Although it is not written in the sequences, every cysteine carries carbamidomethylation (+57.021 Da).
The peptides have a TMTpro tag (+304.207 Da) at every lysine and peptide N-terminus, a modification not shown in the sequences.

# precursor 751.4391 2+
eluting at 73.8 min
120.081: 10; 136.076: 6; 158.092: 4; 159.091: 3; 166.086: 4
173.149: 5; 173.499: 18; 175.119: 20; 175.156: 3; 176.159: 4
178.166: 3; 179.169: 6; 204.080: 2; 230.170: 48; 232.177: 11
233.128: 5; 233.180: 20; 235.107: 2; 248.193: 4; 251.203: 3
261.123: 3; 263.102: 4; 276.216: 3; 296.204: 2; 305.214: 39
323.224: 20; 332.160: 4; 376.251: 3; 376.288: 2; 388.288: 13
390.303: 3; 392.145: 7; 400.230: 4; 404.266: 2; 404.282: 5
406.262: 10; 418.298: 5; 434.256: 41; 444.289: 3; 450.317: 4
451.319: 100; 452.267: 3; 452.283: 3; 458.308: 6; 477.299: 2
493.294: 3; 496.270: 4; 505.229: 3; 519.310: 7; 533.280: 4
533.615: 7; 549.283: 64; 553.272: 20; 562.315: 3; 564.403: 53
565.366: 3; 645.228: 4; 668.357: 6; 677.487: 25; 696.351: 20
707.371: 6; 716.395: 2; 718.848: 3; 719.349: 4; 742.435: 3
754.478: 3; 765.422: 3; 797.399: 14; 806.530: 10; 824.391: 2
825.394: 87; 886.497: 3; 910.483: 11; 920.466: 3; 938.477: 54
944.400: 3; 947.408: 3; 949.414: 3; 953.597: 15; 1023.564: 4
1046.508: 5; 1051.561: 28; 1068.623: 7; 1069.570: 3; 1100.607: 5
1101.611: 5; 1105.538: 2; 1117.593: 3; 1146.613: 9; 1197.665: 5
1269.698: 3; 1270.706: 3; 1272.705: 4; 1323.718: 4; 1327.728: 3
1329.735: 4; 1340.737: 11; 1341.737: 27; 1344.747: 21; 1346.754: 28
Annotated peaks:
451.319 y(1)
825.394 b(4)
549.283 b(2)
938.477 b(5)
564.403 y(2)
434.256 b(1)
305.214 intact tag
1051.561 b(6)
677.487 y(3)
696.351 b(3)
953.597 y(5)
797.399 a(4)
910.483 a(5)
120.081 F immonium
806.530 y(4)
406.262 a(1)
392.145 internal DFE
1068.623 y(6)
668.357 a(3)
1023.564 a(6)
263.102 internal DF
742.435 prec-H2O^2
920.466 b(5)-H2O
505.229 internal DFEI
235.107 internal DF-CO
477.299 y(5)^2
Likeliest peptide: EDFEIIK
Confidence: about even, 60%
Not ruled out: EDFEILK - about even, 40%
Neutral mass: 1500.864 Da

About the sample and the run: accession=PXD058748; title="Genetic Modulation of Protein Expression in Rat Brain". The sample was taken from Rattus norvegicus. The sample: material: whole brain. Proteolytic enzyme: trypsin. The fragmentation method was HCD, and the measurements were made on Orbitrap Fusion.